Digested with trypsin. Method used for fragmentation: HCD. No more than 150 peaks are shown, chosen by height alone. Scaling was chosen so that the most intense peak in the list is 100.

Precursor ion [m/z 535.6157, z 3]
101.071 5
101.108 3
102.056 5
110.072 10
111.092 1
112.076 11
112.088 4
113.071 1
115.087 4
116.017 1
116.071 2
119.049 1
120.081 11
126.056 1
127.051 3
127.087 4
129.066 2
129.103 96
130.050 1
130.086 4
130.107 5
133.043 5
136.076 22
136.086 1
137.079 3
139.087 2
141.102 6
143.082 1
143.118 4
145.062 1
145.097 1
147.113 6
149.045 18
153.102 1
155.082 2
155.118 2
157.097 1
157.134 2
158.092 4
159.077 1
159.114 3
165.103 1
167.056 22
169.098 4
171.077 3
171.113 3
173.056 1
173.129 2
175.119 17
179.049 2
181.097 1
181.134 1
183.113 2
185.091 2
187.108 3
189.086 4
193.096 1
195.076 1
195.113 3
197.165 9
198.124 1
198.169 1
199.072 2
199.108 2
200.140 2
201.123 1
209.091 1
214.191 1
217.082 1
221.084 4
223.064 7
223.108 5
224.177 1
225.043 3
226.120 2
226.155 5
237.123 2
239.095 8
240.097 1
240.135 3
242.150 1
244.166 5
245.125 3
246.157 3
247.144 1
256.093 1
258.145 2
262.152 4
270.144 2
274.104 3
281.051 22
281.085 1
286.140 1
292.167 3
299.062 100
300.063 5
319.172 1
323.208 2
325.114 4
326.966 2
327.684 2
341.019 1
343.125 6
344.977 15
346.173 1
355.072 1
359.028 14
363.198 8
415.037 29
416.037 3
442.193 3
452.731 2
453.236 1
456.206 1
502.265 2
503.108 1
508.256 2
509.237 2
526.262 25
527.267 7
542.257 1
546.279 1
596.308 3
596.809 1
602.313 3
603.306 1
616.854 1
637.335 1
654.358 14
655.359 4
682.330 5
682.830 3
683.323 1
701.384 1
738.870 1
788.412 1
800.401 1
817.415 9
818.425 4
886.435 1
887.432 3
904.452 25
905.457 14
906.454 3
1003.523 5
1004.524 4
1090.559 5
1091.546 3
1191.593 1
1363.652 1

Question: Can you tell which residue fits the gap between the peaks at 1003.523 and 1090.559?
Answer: That is a gap of 87.036, so it matches serine (S) (residue mass 87.032).

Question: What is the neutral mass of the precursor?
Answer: 1603.825 Da, obtained as 3 × (m/z − 1.00728).

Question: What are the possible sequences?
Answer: KIGDTSVSYKYTSR
Posterior probability: 99%

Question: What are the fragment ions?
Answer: [(101.108, "a1"), (112.088, "immonium R-NH3"), (136.076, "immonium Y"), (137.079, "immonium Y M+1"), (141.102, "b3-H2O²⁺"), (158.092, "y1-NH3"), (175.119, "y1"), (199.108, "b4-NH3²⁺"), (214.191, "a2"), (224.177, "b2-H2O"), (245.125, "y2-NH3"), (256.093, "int(GDT-H2O)"), (258.145, "b5²⁺"), (262.152, "y2"), (274.104, "int(GDT)"), (286.140, "int(IGD)"), (319.172, "y5-NH3²⁺"), (327.684, "y5²⁺"), (346.173, "y3-NH3"), (363.198, "y3"), (452.731, "y7²⁺"), (453.236, "y7²⁺ M+1"), (502.265, "y8²⁺"), (508.256, "y4-H2O"), (509.237, "y4-NH3"), (526.262, "y4"), (527.267, "y4 M+1"), (596.308, "y10²⁺"), (596.809, "y10²⁺ M+1"), (602.313, "b6"), (637.335, "y5-NH3"), (654.358, "y5"), (655.359, "y5 M+1"), (682.330, "y12²⁺"), (682.830, "y12²⁺ M+1"), (701.384, "b7"), (738.870, "y13²⁺"), (788.412, "b8"), (800.401, "y6-NH3"), (817.415, "y6"), (818.425, "y6 M+1"), (887.432, "y7-NH3"), (904.452, "y7"), (905.457, "y7 M+1"), (906.454, "y7 M+2"), (1003.523, "y8"), (1004.524, "y8 M+1"), (1090.559, "y9"), (1191.593, "y10"), (1363.652, "y12")]

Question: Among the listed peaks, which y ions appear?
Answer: y1, y2, y3, y4, y5, y6, y7, y8, y9, y10, y12 and y13.

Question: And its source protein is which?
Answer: Lamin-B1 (LMNB1, P20700), residues 474 to 487.